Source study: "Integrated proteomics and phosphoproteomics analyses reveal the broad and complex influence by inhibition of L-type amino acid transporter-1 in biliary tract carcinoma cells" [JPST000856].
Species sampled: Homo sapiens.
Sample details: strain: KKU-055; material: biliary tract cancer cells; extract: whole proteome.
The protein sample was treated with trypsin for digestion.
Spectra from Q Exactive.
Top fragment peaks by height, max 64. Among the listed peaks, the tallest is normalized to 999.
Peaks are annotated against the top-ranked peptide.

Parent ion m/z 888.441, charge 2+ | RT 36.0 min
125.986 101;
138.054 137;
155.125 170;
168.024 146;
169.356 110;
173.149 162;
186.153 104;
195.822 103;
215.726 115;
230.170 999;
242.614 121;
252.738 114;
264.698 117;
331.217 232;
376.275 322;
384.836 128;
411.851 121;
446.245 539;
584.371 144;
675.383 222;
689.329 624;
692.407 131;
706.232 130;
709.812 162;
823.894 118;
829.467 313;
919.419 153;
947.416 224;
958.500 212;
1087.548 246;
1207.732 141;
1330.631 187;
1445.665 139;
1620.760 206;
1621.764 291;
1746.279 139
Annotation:
376.275,y1
692.407,y3
829.467,y4
958.500,y5
1087.548,y6
1330.631,y8
1445.665,y9
331.217,b1
446.245,b2
689.329,b4
947.416,b6
675.383,y3-NH3
919.419,a6
230.170,tag ion
Putative IDs:
1. [+229.1629]-TDQDEEHC[+57.0215]RK[+229.1629]: high
Monoisotopic mass: 1774.8674 Da
Matched intensity: 60%
Organism: Homo sapiens